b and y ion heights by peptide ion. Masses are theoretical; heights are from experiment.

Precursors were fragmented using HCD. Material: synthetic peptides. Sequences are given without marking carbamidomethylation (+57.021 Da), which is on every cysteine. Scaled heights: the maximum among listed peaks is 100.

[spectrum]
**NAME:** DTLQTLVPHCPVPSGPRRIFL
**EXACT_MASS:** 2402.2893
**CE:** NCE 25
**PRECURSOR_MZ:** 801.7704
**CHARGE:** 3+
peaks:
217.082 | 4.00 <b2>; 330.166 | 3.00 <b3>; 458.225 | 4.00 <b4>; 521.811 | 2.00 <y9^2>; 559.272 | 5.00 <b5>
619.872 | 3.00 <y11^2>; 672.356 | 5.00 <b6>; 699.887 | 3.00 <y12^2>; 768.417 | 2.00 <y13^2>; 771.425 | 5.00 <b7>
816.943 | 100.00 <y14^2>; 866.477 | 29.00 <y15^2>; 923.019 | 16.00 <y16^2>; 973.543 | 23.00 <y17^2>; 1037.573 | 11.00 <y18^2>
1094.115 | 2.00 <y19^2>

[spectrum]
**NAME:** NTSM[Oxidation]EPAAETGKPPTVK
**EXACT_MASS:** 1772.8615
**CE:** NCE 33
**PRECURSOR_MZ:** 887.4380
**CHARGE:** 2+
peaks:
147.113 | 4.00 <y1>; 216.098 | 16.00 <b2>; 246.181 | 2.00 <y2>; 303.130 | 3.00 <b3>; 347.229 | 3.00 <y3>
444.282 | 8.00 <y4>; 450.165 | 6.00 <b4>; 514.293 | 2.00 <y10^2>; 541.334 | 100.00 <y5>; 549.811 | 2.00 <y11^2>
579.208 | 5.00 <b5>; 598.338 | 13.00 <y12^2>; 669.429 | 4.00 <y6>; 726.451 | 8.00 <y7>; 736.377 | 2.00 <y14^2>
779.893 | 2.00 <y15^2>; 827.499 | 15.00 <y8>; 956.541 | 9.00 <y9>; 1027.578 | 13.00 <y10>; 1098.615 | 5.00 <y11>
1195.668 | 58.98 <y12>; 1324.711 | 7.00 <y13>

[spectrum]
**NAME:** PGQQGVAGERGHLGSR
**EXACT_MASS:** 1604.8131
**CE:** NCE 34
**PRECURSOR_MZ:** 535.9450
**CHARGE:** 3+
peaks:
155.081 | 10.00 <b2>; 175.119 | 6.00 <y1>; 283.140 | 16.00 <b3>; 319.172 | 2.00 <y3>; 391.723 | 5.00 <y7^2>
411.199 | 3.00 <b4>; 432.257 | 2.00 <y4>; 484.755 | 6.00 <y9^2>; 520.273 | 20.00 <y10^2>; 569.807 | 8.00 <y11^2>
598.318 | 58.01 <y12^2>; 626.337 | 4.00 <y6>; 644.331 | 2.00 <b13^2>; 662.347 | 41.99 <y13^2>; 726.377 | 23.00 <y14^2>
754.887 | 100.00 <y15^2>

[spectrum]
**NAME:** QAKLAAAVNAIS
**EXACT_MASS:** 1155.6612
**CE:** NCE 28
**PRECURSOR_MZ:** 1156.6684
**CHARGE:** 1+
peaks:
200.103 | 7.00 <b2>; 328.198 | 12.00 <b3>; 441.282 | 29.00 <b4>; 512.319 | 45.00 <b5>; 583.356 | 43.99 <b6>
654.393 | 48.00 <b7>; 753.462 | 66.99 <b8>; 867.505 | 25.00 <b9>; 938.542 | 77.00 <b10>; 957.573 | 15.00 <y10>
1051.626 | 100.00 <b11>

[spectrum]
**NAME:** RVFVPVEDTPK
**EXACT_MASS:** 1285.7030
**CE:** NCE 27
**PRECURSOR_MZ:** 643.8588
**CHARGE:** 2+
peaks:
244.166 | 100.00 <y2>; 345.213 | 30.00 <y3>; 460.240 | 10.00 <y4>; 502.314 | 30.00 <b4>; 698.435 | 10.00 <b6>
785.404 | 20.00 <y7>; 827.477 | 20.00 <b7>; 942.504 | 70.02 <b8>; 1043.552 | 70.02 <b9>

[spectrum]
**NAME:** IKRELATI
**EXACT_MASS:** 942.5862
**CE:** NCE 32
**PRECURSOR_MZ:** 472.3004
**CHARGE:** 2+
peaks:
132.102 | 50.00 <y1>; 233.150 | 77.00 <y2>; 242.186 | 2.00 <b2>; 304.187 | 2.00 <y3>; 320.711 | 4.00 <b5^2>
356.229 | 23.00 <b6^2>; 398.287 | 3.00 <b3>; 406.753 | 52.00 <b7^2>; 415.758 | 26.00 <y7^2>; 527.330 | 16.00 <b4>
640.414 | 32.01 <b5>; 702.414 | 26.00 <y6>; 711.451 | 100.00 <b6>; 812.499 | 39.99 <b7>; 830.509 | 33.01 <y7>

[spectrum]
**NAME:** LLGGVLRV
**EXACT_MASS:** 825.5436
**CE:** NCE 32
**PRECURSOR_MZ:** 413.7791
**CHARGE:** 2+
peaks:
227.175 | 8.00 <b2>; 274.187 | 1.00 <y2>; 387.271 | 4.00 <y3>; 486.340 | 2.00 <y4>; 543.361 | 6.00 <y5>
600.383 | 100.00 <y6>; 713.467 | 18.01 <y7>

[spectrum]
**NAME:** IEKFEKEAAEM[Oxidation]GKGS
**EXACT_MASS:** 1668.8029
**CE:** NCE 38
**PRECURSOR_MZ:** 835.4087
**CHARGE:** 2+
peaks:
163.071 | 4.35 <y2>; 243.134 | 69.58 <b2>; 291.166 | 73.93 <y3>; 348.188 | 73.93 <y4>; 371.229 | 28.27 <b3>
495.223 | 41.31 <y5>; 518.297 | 100.00 <b4>; 624.266 | 17.40 <y6>; 647.340 | 41.31 <b5>; 650.298 | 4.35 <y12^2>
690.329 | 6.52 <b12^2>; 695.303 | 19.57 <y7>; 714.345 | 15.22 <y13^2>; 754.377 | 2.17 <b13^2>; 766.340 | 21.74 <y8>
775.435 | 10.87 <b6>; 778.867 | 4.35 <y14^2>; 895.383 | 17.40 <y9>; 904.477 | 15.22 <b7>; 975.515 | 15.22 <b8>
1023.478 | 19.57 <y10>; 1046.552 | 19.57 <b9>; 1152.520 | 13.05 <y11>; 1175.594 | 17.40 <b10>; 1299.589 | 13.05 <y12>
1379.651 | 2.17 <b12>; 1427.683 | 4.35 <y13>

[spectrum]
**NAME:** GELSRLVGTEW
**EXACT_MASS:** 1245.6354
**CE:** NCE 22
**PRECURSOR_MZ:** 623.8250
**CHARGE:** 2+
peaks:
187.071 | 9.00 <b2>; 205.097 | 60.99 <y1>; 300.155 | 4.00 <b3>; 334.140 | 20.00 <y2>; 387.187 | 4.00 <b4>
435.187 | 6.00 <y3>; 457.259 | 3.00 <b9^2>; 492.209 | 37.01 <y4>; 521.780 | 13.00 <b10^2>; 530.793 | 8.00 <y9^2>
543.289 | 6.00 <b5>; 591.277 | 11.00 <y5>; 656.373 | 18.01 <b6>; 704.361 | 3.00 <y6>; 755.441 | 96.00 <b7>
812.462 | 15.00 <b8>; 860.462 | 5.00 <y7>; 913.510 | 38.99 <b9>; 947.495 | 16.00 <y8>; 1042.553 | 100.00 <b10>
1060.579 | 11.00 <y9>

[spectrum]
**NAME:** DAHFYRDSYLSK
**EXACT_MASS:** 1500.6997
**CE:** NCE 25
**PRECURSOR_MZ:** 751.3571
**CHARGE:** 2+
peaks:
147.113 | 14.00 <y1>; 234.145 | 50.00 <y2>; 324.130 | 21.00 <b3>; 347.229 | 14.00 <y3>; 471.199 | 8.00 <b4>
496.715 | 2.00 <b8^2>; 510.292 | 2.00 <y4>; 578.246 | 15.00 <b9^2>; 597.324 | 24.00 <y5>; 634.262 | 2.00 <b5>
634.788 | 33.01 <b10^2>; 658.325 | 42.99 <y10^2>; 678.304 | 41.99 <b11^2>; 693.844 | 100.00 <y11^2>; 712.351 | 5.00 <y6>
790.363 | 2.00 <b6>; 868.452 | 5.00 <y7>; 905.390 | 28.00 <b7>; 992.422 | 5.00 <b8>; 1031.516 | 12.00 <y8>
1155.485 | 12.00 <b9>; 1178.584 | 15.00 <y9>; 1268.569 | 37.99 <b10>; 1355.601 | 12.00 <b11>

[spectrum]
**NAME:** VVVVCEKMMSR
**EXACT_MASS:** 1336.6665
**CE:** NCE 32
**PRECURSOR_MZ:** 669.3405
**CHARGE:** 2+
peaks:
175.119 | 15.00 <y1>; 199.144 | 100.00 <b2>; 262.151 | 6.00 <y2>; 298.213 | 52.98 <b3>; 393.191 | 8.00 <y3>
397.281 | 6.00 <b4>; 471.204 | 41.99 <y7^2>; 520.738 | 50.98 <y8^2>; 524.232 | 20.00 <y4>; 557.312 | 2.00 <b5>
570.272 | 81.98 <y9^2>; 619.806 | 25.00 <y10^2>; 652.327 | 26.00 <y5>; 781.370 | 31.01 <y6>; 941.400 | 97.02 <y7>
1040.469 | 77.98 <y8>; 1139.537 | 62.01 <y9>; 1238.605 | 3.00 <y10>

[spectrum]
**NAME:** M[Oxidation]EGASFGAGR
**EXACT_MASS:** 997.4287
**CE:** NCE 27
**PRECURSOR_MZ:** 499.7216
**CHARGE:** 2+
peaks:
175.119 | 4.00 <y1>; 232.140 | 7.00 <y2>; 254.137 | 3.00 <y5^2>; 277.085 | 33.01 <b2>; 303.178 | 3.00 <y3>
334.107 | 17.00 <b3>; 360.199 | 25.00 <y4>; 405.144 | 9.00 <b4>; 507.267 | 28.00 <y5>; 594.299 | 48.00 <y6>
665.337 | 21.00 <y7>; 722.358 | 100.00 <y8>; 851.401 | 15.00 <y9>

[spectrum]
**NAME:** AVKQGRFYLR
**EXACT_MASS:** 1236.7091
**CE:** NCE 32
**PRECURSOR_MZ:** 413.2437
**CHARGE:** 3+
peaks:
171.113 | 4.00 <b2>; 175.119 | 14.00 <y1>; 288.203 | 2.00 <y2>; 406.232 | 10.00 <y6^2>; 451.266 | 2.00 <y3>
470.262 | 43.99 <y7^2>; 534.309 | 100.00 <y8^2>; 583.843 | 15.00 <y9^2>; 598.335 | 3.00 <y4>

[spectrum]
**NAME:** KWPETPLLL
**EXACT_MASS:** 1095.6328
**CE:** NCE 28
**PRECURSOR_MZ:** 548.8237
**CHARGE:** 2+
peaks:
132.102 | 20.00 <y1>; 245.186 | 27.00 <y2>; 315.182 | 5.00 <b2>; 370.192 | 18.01 <b6^2>; 426.734 | 9.00 <b7^2>
455.323 | 9.00 <y4>; 541.277 | 2.00 <b4>; 556.370 | 2.00 <y5>; 642.325 | 20.00 <b5>; 782.466 | 7.00 <y7>
852.461 | 100.00 <b7>; 965.545 | 29.00 <b8>